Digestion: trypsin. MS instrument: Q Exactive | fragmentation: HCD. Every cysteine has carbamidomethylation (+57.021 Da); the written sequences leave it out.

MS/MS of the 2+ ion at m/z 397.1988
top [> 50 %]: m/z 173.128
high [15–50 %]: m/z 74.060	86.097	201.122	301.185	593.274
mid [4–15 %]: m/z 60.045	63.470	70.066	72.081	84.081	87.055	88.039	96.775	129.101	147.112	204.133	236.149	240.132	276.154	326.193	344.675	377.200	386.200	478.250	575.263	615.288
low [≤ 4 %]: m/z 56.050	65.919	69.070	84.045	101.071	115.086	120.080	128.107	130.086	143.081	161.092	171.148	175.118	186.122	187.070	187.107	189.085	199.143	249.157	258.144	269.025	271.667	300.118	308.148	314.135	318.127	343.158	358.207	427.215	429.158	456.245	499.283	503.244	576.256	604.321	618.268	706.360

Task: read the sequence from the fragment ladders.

The precursor ion (m/z 397.1988, charge 2+) has a neutral mass of 792.383 Da.

y ladder, starting at 19.018 for water plus a proton, read from the C-terminus:
y1 147.112: +128.094 = K
y2 276.154: +129.042 = E
y3 377.200: +101.046 = T
y4 478.250: +101.050 = T
y5 593.274: +115.024 = D
y6 706.360: +113.086 = L/I
The last y ion falls 87.03 short of MH+, which corresponds to S

The matching peptide is SLDTTEK; 792.387 Da is its calculated mass. The steps do not tell L from I, so the letters chosen there are not shown by the ladders.

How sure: confident, 99%
What each peak is: 173.128 (a2+), 593.274 (y5+), 86.097 (Imm-L/I), 74.060 (Imm-T), 201.122 (b2+), 344.675 (y6-H2O++), 147.112 (y1+), 60.045 (a1+), 129.101 (y1-H2O+), 478.250 (y4+), 88.039 (Imm-D), 84.081 (Imm-K-NH3), 377.200 (y3+), 575.263 (y5-H2O+), 276.154 (y2+), 300.118 (DTT-H2O internal), 130.086 (y1-NH3+), 258.144 (y2-H2O+), 84.045 (Imm-E-H2O), 706.360 (y6+), 318.127 (DTT internal)